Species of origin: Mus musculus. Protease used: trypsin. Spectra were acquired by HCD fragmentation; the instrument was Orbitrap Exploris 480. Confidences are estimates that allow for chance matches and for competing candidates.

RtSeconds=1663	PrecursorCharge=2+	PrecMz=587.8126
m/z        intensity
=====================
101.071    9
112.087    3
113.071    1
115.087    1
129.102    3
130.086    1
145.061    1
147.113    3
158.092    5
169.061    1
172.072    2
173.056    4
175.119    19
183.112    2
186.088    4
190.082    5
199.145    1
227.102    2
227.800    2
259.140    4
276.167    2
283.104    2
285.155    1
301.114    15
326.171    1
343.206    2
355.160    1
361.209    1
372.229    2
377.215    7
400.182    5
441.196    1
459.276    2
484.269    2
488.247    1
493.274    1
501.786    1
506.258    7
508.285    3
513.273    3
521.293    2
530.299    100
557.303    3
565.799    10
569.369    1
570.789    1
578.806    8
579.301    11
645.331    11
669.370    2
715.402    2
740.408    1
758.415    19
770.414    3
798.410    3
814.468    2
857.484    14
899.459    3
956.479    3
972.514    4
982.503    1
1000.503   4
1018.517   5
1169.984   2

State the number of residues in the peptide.
10 residues.

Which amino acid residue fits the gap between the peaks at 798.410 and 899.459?
A residue mass of 101.048, that of threonine (T), matches the observed gap of 101.049.

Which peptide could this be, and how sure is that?
1. DGQVLRETTR 0.99

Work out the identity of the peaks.
101.07 imm. Q; 112.09 imm. R-NH3; 145.06 a2; 158.09 y1-NH3; 173.06 b2; 175.12 y1; 186.09 int(GQ); 259.14 y2-NH3; 276.17 y2; 283.10 b3-H2O; 285.16 int(GQV); 301.11 b3; 377.22 y3; 400.18 b4; 488.25 y4-H2O; 493.27 y8-NH3^2+; 501.79 y8^2+; 506.26 y4; 513.27 b5; 521.29 y9-H2O^2+; 530.30 y9^2+; 578.81 p-H2O^2+; 579.30 p-NH3^2+; 645.33 y5-NH3; 669.37 b6; 758.42 y6-NH3; 770.41 a7; 798.41 b7; 857.48 y7-NH3; 899.46 b8; 972.51 a9; 982.50 b9-H2O; 1000.50 b9